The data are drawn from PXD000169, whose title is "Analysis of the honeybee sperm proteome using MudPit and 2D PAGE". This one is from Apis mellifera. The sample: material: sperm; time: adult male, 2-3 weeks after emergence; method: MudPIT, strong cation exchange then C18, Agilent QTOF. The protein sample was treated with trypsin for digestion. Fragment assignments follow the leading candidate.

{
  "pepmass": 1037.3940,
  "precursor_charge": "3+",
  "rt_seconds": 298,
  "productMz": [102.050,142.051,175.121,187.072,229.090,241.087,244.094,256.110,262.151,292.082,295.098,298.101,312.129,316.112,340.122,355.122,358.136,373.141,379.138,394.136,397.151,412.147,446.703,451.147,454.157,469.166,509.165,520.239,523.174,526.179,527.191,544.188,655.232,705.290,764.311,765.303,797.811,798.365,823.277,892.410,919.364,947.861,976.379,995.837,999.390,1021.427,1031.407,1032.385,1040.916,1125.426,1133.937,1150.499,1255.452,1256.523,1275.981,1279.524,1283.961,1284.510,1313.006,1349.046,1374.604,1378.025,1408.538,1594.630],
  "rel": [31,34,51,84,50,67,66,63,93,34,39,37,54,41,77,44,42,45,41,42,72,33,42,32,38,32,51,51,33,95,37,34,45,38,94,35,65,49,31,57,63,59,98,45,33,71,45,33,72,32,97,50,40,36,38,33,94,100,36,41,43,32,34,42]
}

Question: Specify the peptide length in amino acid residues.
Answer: 32 amino acid residues.

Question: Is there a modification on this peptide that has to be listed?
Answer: None to report.

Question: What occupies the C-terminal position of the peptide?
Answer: Arginine (R).

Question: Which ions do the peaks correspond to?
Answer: 175.121 y1; 187.072 internal GE; 229.090 b4; 244.094 internal GGE; 262.151 y2; 298.101 internal GEE-H2O; 316.112 internal GEE; 397.151 b6-H2O; 446.703 y7++; 520.239 y4; 526.179 b7-H2O; 527.191 b7-H2O isotope; 544.188 b7; 764.311 y6; 765.303 y6 isotope; 797.811 y13++; 892.410 y7; 919.364 y16++; 947.861 y17++; 976.379 y18++; 999.390 y30+++; 1021.427 y8; 1031.407 parent-H2O+++; 1032.385 y19-NH3++; 1040.916 y19++; 1125.426 y21-NH3++; 1133.937 y21++; 1150.499 y9; 1255.452 y24++; 1279.524 y10; 1283.961 y25++; 1408.538 y11; 1594.630 y13

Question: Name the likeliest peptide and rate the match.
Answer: {"GGGGGEEGGGEGEEGGGGEGEEEEEKEDEESR": "99%"}